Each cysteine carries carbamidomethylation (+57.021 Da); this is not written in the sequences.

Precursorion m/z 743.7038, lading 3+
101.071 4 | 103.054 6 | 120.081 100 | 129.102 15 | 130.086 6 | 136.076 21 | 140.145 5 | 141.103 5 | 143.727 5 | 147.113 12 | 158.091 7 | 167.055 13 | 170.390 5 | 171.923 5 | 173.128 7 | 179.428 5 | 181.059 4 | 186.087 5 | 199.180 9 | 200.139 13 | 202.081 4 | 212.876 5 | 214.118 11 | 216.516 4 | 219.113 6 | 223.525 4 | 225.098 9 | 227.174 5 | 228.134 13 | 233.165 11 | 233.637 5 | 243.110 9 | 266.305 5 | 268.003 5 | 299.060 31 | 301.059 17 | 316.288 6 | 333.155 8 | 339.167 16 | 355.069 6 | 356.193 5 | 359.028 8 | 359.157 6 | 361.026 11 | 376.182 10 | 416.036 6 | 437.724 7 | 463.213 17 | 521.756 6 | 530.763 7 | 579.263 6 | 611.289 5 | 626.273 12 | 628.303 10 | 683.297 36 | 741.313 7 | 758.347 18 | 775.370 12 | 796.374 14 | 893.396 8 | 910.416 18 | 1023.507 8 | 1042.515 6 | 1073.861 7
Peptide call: QNLASNFVNAFINLGYSNDK
Conf.: very strong
Modifications: none | Formula: C99H149N27O32 | Mass error: +1.5 ppm | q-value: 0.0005 | Residues the ladder does not order: Q1-N2, A4-N6, V8-F11, N18-D19
Assignments:
101.071 4 <a1> | 103.054 6 <none> | 120.081 100 <imm F> | 129.102 15 <y1-H2O> | 130.086 6 <y1-NH3> | 136.076 21 <imm Y> | 140.145 5 <none> | 141.103 5 <none> | 143.727 5 <none> | 147.113 12 <y1> | 158.091 7 <internal-NA-CO> | 167.055 13 <none> | 170.390 5 <none> | 171.923 5 <none> | 173.128 7 <none> | 179.428 5 <none> | 181.059 4 <none> | 186.087 5 <internal-NA> | 199.180 9 <none> | 200.139 13 <internal-NL-CO> | 202.081 4 <internal-SN> | 212.876 5 <none> | 214.118 11 <internal-VN> | 216.516 4 <none> | 219.113 6 <internal-AF> | 223.525 4 <none> | 225.098 9 <b2-H2O> | 227.174 5 <none> | 228.134 13 <internal-NL> | 233.165 11 <none> | 233.637 5 <none> | 243.110 9 <b2> | 266.305 5 <none> | 268.003 5 <none> | 299.060 31 <none> | 301.059 17 <none> | 316.288 6 <none> | 333.155 8 <internal-NAF> | 339.167 16 <b3-NH3> | 355.069 6 <none> | 356.193 5 <b3> | 359.028 8 <none> | 359.157 6 <y3-NH3> | 361.026 11 <none> | 376.182 10 <y3> | 416.036 6 <none> | 437.724 7 <none> | 463.213 17 <y4> | 521.756 6 <none> | 530.763 7 <none> | 579.263 6 <none> | 611.289 5 <none> | 626.273 12 <y5> | 628.303 10 <b6> | 683.297 36 <y6> | 741.313 7 <none> | 758.347 18 <b7-NH3> | 775.370 12 <b7> | 796.374 14 <y7> | 893.396 8 <y8-NH3> | 910.416 18 <y8> | 1023.507 8 <y9> | 1042.515 6 <none> | 1073.861 7 <none>

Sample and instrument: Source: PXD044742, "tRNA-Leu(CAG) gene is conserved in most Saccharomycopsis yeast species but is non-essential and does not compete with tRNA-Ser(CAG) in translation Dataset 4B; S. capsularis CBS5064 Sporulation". The material is from Saccharomycopsis capsularis. The sample: strain: CBS 5064; material: cells; treatment: sporulation conditions; medium: YM agar; time: 24 days at 25 °C. Proteins were cut into peptides with trypsin. Spectra were recorded on Q Exactive using HCD fragmentation.